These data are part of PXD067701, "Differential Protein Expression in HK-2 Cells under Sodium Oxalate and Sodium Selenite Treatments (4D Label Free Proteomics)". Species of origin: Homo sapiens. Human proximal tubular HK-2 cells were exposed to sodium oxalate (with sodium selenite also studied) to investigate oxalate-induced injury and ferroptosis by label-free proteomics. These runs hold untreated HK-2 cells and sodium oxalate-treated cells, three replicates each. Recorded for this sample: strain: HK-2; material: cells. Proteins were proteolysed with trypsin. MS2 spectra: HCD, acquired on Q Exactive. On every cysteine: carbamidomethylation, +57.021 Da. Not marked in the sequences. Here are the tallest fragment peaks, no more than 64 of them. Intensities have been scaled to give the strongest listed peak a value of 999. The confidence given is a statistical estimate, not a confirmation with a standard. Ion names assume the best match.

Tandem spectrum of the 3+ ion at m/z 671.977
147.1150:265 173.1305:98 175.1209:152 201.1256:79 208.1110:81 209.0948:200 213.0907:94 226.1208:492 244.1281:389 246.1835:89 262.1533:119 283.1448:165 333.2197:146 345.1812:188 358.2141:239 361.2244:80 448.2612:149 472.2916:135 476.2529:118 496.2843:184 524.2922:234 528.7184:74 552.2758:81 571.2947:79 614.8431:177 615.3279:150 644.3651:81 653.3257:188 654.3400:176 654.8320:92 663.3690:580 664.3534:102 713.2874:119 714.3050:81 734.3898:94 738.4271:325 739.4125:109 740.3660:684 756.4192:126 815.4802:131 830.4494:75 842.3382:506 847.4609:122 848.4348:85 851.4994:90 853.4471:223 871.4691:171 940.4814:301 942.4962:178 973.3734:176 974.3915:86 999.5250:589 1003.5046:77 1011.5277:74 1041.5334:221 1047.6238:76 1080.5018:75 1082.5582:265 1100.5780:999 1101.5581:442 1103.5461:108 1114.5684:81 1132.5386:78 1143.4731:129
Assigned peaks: 175.1209 is y1, 262.1533 is y2, 361.2244 is y3, 524.2922 is y4, 528.7184 is b10-18^2, 653.3257 is y5, 713.2874 is b7, 740.3660 is y6, 842.3382 is b8, 853.4471 is y7, 940.4814 is y8, 973.3734 is b9, 1041.5334 is y9
Call: HTSQSGDEMTSLSEYVSR (confidence 99%)
Elemental formula: C81H128N24O34S | Theoretical neutral mass: 2012.8745 Da | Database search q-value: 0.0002 | From protein: Heat shock protein HSP 90-beta (HSP90AB1, P08238) | Protein's organism: Homo sapiens | Observed mass: 2012.909 Da | Termini: one end was not made by the enzyme | Stretches of unproven order: H1-D7